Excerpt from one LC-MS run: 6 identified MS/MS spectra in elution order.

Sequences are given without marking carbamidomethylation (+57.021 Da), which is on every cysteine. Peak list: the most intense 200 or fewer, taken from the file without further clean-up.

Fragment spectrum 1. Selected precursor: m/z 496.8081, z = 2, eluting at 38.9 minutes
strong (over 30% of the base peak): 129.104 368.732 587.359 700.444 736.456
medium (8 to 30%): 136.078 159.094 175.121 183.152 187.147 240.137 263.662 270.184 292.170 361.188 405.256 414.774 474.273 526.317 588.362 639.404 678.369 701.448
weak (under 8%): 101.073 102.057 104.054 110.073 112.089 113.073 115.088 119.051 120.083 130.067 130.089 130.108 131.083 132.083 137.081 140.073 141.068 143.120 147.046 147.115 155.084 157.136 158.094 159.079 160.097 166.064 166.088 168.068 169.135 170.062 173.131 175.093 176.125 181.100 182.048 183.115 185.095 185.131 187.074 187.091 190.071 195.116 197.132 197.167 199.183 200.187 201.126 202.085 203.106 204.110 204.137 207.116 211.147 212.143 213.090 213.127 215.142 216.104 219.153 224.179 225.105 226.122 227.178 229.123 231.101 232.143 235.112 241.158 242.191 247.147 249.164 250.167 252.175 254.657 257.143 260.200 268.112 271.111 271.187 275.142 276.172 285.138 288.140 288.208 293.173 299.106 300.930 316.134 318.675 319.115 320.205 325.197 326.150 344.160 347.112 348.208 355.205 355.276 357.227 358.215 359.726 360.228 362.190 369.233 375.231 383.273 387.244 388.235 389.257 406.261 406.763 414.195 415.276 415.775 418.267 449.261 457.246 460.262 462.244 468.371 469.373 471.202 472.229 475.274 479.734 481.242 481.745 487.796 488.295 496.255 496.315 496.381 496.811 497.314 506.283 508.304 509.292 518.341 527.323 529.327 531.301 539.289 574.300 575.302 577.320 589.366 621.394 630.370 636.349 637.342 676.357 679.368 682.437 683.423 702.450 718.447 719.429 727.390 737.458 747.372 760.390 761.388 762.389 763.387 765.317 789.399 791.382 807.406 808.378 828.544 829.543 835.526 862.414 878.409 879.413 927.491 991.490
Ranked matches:
- YKLLIGER via the M+1 peak 99%
Explained intensity: 34%
Interpreted peaks: 102.057: immonium E, 112.089: immonium R-NH3, 136.078: immonium Y, 137.081: immonium Y 13C, 158.094: y1-NH3, 175.121: y1, 176.125: y1 13C, 275.142: b2-NH3, 292.170: b2, 293.173: b2 13C, 344.160: y3-NH3, 355.276: int(KLL), 361.188: y3, 362.190: y3 13C, 387.244: b3-H2O, 405.256: b3, 406.261: b3 13C, 414.774: y7++, 415.276: y7++ 13C, 415.775: y7++ 13C2, 457.246: y4-NH3, 474.273: y4, 475.274: y4 13C, 487.796: prec-NH3++, 488.295: prec-NH3++ 13C, 518.341: b4, 587.359: y5, 588.362: y5 13C, 589.366: y5 13C2, 682.437: y6-H2O, 683.423: y6-NH3, 700.444: y6, 701.448: y6 13C, 702.450: y6 13C2, 828.544: y7, 829.543: y7 13C

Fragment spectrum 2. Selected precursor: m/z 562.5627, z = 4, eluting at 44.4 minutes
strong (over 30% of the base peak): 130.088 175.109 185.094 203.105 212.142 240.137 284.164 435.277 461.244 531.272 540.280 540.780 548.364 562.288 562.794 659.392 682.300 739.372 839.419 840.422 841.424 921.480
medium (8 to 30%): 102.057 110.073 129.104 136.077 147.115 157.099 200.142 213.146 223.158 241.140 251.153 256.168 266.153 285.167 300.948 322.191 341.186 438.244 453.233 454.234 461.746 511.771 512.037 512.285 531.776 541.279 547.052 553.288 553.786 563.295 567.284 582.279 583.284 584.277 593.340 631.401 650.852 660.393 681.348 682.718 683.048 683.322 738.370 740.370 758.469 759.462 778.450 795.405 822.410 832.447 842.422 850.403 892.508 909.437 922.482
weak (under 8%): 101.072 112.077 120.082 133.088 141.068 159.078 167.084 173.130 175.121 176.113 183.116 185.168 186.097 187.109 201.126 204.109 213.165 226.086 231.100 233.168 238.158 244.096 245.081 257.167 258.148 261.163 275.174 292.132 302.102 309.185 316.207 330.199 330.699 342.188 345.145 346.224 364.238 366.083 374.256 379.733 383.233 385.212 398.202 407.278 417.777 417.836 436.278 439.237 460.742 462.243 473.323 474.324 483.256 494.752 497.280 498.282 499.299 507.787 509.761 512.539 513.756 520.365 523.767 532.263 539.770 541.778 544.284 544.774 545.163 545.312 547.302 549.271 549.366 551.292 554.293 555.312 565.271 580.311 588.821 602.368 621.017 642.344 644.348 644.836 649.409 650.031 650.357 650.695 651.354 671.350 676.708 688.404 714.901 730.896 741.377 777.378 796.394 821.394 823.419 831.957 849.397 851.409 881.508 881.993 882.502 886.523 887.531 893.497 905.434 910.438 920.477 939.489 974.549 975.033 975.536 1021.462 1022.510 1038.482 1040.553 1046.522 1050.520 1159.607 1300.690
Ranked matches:
- TTPSVVSFKN(deam)GEIQVGEVAKR 85%
Error: +13.8 ppm
Explained intensity: 17%
Interpreted peaks: 101.072: immonium Q, 102.057: immonium E, 120.082: immonium F, 175.109: a2, 175.121: y1, 176.113: a2 13C, 185.094: b2-H2O, 186.097: b2-H2O 13C, 203.105: b2, 204.109: b2 13C, 330.199: y6++, 374.256: y3, 379.733: y7++, 473.323: y4, 474.324: y4 13C, 512.037: y19++++, 512.285: y19++++ 13C, 512.539: y19++++ 13C2, 551.292: b11-H2O++, 593.340: y11++, 602.368: y5, 621.017: y17+++, 642.344: y12-NH3++, 650.031: y18+++, 650.852: y12++, 651.354: y12++ 13C, 659.392: y6, 660.393: y6 13C, 681.348: b13++, 714.901: y13++, 758.469: y7, 831.957: y15++, 886.523: y8, 887.531: y8 13C, 974.549: y18++, 1300.690: y12

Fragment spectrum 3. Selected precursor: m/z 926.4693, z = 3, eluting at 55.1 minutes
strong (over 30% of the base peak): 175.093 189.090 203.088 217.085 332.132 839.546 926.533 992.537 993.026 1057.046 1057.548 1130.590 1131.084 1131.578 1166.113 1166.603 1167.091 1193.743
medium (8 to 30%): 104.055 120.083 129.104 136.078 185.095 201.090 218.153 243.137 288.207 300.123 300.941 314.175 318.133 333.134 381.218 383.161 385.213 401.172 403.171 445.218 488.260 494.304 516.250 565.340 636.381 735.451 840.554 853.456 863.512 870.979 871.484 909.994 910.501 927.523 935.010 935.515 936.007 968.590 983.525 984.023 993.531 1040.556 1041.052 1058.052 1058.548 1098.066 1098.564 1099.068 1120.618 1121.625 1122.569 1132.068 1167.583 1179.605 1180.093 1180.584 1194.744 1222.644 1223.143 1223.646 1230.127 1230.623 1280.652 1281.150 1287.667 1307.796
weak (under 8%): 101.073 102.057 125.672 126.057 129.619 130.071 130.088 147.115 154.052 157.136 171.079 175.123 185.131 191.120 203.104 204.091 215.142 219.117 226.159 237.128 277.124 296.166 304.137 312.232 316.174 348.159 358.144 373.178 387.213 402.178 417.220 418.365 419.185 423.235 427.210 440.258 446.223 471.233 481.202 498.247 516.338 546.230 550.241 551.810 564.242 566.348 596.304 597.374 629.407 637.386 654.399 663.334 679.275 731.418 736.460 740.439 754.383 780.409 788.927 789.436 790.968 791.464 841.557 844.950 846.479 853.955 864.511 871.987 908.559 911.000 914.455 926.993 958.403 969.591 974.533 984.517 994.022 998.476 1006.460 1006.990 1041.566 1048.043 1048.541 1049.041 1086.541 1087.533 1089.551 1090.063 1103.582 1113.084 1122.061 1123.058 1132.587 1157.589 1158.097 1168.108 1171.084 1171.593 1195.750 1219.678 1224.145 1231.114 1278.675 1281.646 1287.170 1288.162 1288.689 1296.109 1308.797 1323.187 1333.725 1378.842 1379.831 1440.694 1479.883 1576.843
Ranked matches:
- SETTYDNFLEDKNVQEQVAALYAK via the M+1 peak 90%
Explained intensity: 27%
Interpreted peaks: 101.073: immonium Q, 102.057: immonium E, 120.083: immonium F, 129.104: y1-H2O, 130.088: y1-NH3, 136.078: immonium Y, 147.115: y1, 189.090: a2, 217.085: b2, 218.153: y2, 300.123: b3-H2O, 318.133: b3, 373.178: int(EDK), 381.218: y3, 401.172: b4-H2O, 402.178: b4-H2O 13C, 419.185: b4, 481.202: int(TTYD), 494.304: y4, 551.810: y10-H2O++, 564.242: b5-H2O, 565.340: y5, 566.348: y5 13C, 636.381: y6, 637.386: y6 13C, 679.275: b6-H2O, 731.418: y13++, 735.451: y7, 736.460: y7 13C, 780.409: y14-NH3++, 788.927: y14++, 789.436: y14++ 13C, 844.950: y15-NH3++, 846.479: y8-NH3, 853.456: y15++, 853.955: y15++ 13C, 863.512: y8, 864.511: y8 13C, 909.994: y16++, 910.501: y16++ 13C, 911.000: y16++ 13C2, 958.403: b8, 974.533: y9-H2O, 983.525: y17++, 984.023: y17++ 13C, 984.517: y17++ 13C2, 1040.556: y18++, 1041.052: y18++ 13C, 1089.551: y19-NH3++, 1098.066: y19++, 1098.564: y19++ 13C, 1099.068: y19++ 13C2, 1103.582: y10-NH3, 1120.618: y10, 1121.625: y10 13C, 1171.084: y20-NH3++, 1171.593: y20-NH3++ 13C, 1179.605: y20++, 1219.678: y11, 1230.127: y21++, 1230.623: y21++ 13C, 1231.114: y21++ 13C2, 1280.652: y22++, 1281.150: y22++ 13C, 1281.646: y22++ 13C2, 1333.725: y12, 1576.843: y14

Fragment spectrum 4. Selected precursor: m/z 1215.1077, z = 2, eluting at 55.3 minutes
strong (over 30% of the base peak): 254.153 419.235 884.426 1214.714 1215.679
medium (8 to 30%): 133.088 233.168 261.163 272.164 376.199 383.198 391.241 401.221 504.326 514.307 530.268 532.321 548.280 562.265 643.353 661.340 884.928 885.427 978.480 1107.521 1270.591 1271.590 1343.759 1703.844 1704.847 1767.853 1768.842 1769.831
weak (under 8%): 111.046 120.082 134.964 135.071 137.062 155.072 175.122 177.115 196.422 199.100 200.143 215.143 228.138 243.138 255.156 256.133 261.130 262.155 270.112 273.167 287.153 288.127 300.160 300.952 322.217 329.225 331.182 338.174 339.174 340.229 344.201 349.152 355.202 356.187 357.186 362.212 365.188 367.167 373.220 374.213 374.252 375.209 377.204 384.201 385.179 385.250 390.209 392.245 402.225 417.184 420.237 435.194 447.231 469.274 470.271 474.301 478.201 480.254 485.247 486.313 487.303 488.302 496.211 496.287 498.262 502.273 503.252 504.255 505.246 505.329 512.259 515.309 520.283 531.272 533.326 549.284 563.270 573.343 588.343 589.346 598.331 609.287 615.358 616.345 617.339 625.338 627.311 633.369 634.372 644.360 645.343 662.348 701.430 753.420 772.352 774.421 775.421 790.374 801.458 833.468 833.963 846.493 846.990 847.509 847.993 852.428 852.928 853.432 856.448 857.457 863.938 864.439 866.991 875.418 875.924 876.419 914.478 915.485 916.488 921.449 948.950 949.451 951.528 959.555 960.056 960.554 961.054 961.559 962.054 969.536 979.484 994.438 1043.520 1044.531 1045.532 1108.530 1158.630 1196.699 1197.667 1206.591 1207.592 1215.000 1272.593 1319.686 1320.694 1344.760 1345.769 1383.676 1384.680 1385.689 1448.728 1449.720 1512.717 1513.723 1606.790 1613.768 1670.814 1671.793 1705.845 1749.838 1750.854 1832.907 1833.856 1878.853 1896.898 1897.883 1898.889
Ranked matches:
- GTIFIEPGTEIYEGM(ox)IVGENSR via the M+1 peak 99%
Explained intensity: 52%
Interpreted peaks: 120.082: immonium F, 175.122: y1, 215.143: int(TI), 233.168: int(IF-CO), 243.138: int(IE), 254.153: b3-H2O, 255.156: b3-H2O 13C, 256.133: int(PGT), 261.130: int(M(ox)I), 261.163: int(IF), 262.155: y2, 272.164: b3, 273.167: b3 13C, 344.201: int(TIF-H2O), 362.212: int(TIF), 376.199: y3, 377.204: y3 13C, 385.179: int(EPGT), 390.209: int(FIE), 391.241: a4, 392.245: a4 13C, 401.221: b4-H2O, 402.225: b4-H2O 13C, 419.235: b4, 420.237: b4 13C, 498.262: int(PGTEI), 504.326: a5, 505.246: y4, 505.329: a5 13C, 514.307: b5-H2O, 515.309: b5-H2O 13C, 532.321: b5, 533.326: b5 13C, 562.265: y5, 563.270: y5 13C, 643.353: b6-H2O, 644.360: b6-H2O 13C, 661.340: y6, 662.348: y6 13C, 774.421: y7, 775.421: y7 13C, 852.428: y16-CH4SO++, 852.928: y16-CH4SO++ 13C, 853.432: y16-CH4SO++ 13C2, 857.457: y8-CH4SO, 875.418: y16-H2O++, 875.924: y16-H2O++ 13C, 876.419: y16-H2O++ 13C2, 884.426: y16++, 884.928: y16++ 13C, 885.427: y16++ 13C2, 914.478: y9-CH4SO, 915.485: y9-CH4SO 13C, 916.488: y9-CH4SO 13C2, 948.950: y17++, 949.451: y17++ 13C, 978.480: y9, 979.484: y9 13C, 1043.520: y10-CH4SO, 1044.531: y10-CH4SO 13C, 1045.532: b10, 1107.521: y10, 1108.530: y10 13C, 1158.630: b11, 1206.591: y11-CH4SO, 1207.592: y11-CH4SO 13C, 1270.591: y11, 1271.590: y11 13C, 1272.593: y11 13C2, 1319.686: y12-CH4SO, 1320.694: y12-CH4SO 13C, 1383.676: y12, 1384.680: y12 13C, 1385.689: y12 13C2, 1448.728: y13-CH4SO, 1449.720: y13-CH4SO 13C, 1512.717: y13, 1513.723: y13 13C, 1606.790: y15-CH4SO, 1613.768: y14, 1703.844: y16-CH4SO, 1704.847: y16-CH4SO 13C, 1705.845: y16-CH4SO 13C2, 1896.898: y17

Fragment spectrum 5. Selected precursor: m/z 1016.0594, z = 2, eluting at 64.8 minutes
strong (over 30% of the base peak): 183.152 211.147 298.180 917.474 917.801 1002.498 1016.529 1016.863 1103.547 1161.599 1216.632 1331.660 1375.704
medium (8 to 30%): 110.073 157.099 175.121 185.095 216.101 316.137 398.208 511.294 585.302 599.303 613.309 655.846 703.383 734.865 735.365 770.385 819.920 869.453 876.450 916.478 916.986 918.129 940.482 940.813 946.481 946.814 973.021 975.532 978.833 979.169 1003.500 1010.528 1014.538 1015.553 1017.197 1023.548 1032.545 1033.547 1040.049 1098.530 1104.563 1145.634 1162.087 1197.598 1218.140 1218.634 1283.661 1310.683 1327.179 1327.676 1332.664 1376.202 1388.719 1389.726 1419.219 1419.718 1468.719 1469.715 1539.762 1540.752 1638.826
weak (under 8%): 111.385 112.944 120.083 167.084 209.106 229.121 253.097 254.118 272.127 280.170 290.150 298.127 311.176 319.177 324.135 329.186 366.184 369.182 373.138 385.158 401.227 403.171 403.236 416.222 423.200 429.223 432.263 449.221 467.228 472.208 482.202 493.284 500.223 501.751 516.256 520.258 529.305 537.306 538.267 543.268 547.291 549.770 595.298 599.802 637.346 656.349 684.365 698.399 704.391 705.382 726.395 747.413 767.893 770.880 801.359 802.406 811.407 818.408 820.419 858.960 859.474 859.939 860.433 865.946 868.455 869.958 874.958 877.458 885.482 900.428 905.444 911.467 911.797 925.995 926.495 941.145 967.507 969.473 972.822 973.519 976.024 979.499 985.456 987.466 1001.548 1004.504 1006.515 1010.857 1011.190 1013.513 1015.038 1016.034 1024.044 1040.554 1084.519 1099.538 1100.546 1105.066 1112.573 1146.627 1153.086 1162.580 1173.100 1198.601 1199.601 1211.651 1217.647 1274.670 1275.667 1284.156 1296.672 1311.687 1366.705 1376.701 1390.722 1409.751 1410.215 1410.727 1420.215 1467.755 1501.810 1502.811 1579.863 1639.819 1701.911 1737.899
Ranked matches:
- NTLSLLNEIGVETVDLSGR via the M+1 peak 90%
Explained intensity: 12%
Interpreted peaks: 175.121: y1, 216.101: b2, 311.176: b3-H2O, 319.177: y3, 329.186: b3, 398.208: b4-H2O, 416.222: b4, 432.263: y4, 511.294: b5-H2O, 529.305: b5, 547.291: y5, 747.413: y7, 868.455: b8-NH3, 869.453: b8-NH3 13C, 876.450: y8, 877.458: y8 13C, 885.482: b8, 975.532: y9, 1015.553: prec++, 1032.545: y10, 1033.547: y10 13C, 1145.634: y11, 1146.627: y11 13C, 1274.670: y12, 1275.667: y12 13C, 1388.719: y13, 1389.726: y13 13C, 1390.722: y13 13C2, 1501.810: y14, 1502.811: y14 13C, 1701.911: y16

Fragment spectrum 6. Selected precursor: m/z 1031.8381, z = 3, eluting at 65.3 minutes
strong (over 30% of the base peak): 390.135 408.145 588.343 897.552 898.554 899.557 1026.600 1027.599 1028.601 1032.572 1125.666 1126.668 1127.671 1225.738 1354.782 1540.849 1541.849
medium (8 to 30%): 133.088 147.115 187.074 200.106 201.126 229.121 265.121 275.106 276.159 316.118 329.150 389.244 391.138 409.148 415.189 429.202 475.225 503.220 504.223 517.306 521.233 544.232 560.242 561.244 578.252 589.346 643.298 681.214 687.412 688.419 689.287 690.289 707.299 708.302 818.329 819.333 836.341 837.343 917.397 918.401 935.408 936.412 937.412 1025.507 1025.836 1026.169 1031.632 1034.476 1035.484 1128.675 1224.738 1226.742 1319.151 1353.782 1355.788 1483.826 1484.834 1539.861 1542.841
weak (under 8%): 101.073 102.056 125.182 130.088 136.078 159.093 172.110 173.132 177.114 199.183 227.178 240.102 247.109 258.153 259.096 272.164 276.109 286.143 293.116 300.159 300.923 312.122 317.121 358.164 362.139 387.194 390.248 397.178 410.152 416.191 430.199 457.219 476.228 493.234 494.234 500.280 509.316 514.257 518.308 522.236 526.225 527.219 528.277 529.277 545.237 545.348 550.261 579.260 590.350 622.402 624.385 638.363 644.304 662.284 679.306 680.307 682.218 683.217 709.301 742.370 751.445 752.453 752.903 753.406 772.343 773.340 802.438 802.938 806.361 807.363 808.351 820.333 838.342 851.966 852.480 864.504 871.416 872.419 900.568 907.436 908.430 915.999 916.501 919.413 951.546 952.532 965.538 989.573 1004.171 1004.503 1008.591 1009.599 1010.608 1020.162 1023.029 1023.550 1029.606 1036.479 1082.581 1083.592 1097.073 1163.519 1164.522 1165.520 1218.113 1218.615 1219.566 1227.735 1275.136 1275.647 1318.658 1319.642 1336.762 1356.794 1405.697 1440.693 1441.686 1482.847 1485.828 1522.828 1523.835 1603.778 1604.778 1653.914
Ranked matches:
- QAEQSNDQM(ox)DVQVVNDLNQFLDRLEK via the M+1 peak 85%
Explained intensity: 9%
Interpreted peaks: 101.073: a1, 102.056: immonium E, 130.088: y1-NH3, 147.115: y1, 172.110: a2, 200.106: b2, 276.159: y2, 312.122: b3-NH3, 329.150: b3, 389.244: y3, 390.248: y3 13C, 527.219: b5-NH3, 545.348: y4, 638.363: y10++, 752.903: y12++, 753.406: y12++ 13C, 802.438: y13++, 802.938: y13++ 13C, 851.966: y14++, 915.999: y15++, 916.501: y15++ 13C, 965.538: y16++, 1025.507: prec-H2O+++, 1025.836: prec-H2O+++ 13C, 1026.169: prec-H2O+++ 13C2, 1218.113: y20++, 1218.615: y20++ 13C, 1275.136: y21++, 1275.647: y21++ 13C, 1318.658: y22++, 1319.151: y22++ 13C, 1319.642: y22++ 13C2

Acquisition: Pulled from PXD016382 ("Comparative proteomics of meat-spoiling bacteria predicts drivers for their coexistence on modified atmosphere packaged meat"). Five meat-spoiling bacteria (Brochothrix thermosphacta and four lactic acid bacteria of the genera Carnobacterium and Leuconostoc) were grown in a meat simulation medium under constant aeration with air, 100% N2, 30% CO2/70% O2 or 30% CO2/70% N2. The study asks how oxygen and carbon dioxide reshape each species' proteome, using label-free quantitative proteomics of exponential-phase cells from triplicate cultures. Recorded for this sample: material: bacterial cells; medium: meat simulation medium; time: exponential growth phase. Enzyme used for proteolysis: trypsin. Fragmentation by HCD; spectra measured on Q Exactive HF-X.